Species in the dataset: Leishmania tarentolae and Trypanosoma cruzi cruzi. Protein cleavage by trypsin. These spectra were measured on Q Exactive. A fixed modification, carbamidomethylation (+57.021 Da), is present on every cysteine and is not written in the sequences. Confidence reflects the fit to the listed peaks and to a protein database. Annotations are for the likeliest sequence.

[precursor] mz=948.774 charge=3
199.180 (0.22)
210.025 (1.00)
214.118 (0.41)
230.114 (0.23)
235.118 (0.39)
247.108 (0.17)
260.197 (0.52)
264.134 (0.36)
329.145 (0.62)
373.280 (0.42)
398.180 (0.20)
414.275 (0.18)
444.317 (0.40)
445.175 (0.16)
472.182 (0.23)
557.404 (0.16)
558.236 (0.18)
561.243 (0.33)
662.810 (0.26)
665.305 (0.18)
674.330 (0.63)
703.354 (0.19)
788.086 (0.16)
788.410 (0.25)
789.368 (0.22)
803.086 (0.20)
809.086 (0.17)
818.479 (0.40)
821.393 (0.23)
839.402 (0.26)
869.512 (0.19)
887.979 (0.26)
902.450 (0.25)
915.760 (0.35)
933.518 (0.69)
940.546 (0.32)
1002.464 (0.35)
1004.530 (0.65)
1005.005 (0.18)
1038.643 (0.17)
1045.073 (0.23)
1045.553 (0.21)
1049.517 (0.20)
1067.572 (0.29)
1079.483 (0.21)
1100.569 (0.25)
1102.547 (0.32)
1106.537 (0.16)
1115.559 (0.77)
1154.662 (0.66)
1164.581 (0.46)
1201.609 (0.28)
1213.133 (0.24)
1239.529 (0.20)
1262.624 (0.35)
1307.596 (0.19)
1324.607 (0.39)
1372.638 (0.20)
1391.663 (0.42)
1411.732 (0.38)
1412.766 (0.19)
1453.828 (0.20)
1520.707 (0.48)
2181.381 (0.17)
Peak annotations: 260.197: y2 +IK, 373.280: y3 +L, 444.317: y4 +A, 557.404: y5 +L, 818.479: y7 +NM[Oxidation], 933.518: y8 +D, 1004.530: y9 +A, 1164.581: y10 +C, 1324.607: y11 +C, 662.810: y11 2+, 214.118: b2 +NV, 329.145: b3 +D, 839.402: b7, 1002.464: b8 +Y, 1115.559: b9 +L, 1262.624: b10 +F, 1391.663: b11 +E, 1520.707: b12 +E, 869.512: y8-CH4SO, 940.546: y9-CH4SO, 1100.569: y10-CH4SO, 1307.596: y11-NH3, 821.393: b7-H2O, 235.118: internal PH, 398.180: internal PHY, 561.243: internal PHYY, 674.330: internal PHYYL
Proposed peptide: NVDIPHYYLFEECCADNM[Oxidation]LALIK (confidence 99%)
Modifications: oxidation on M18 | Chemical formula: C126H190N30O39S3 | Bonds covered: 16 of 22 | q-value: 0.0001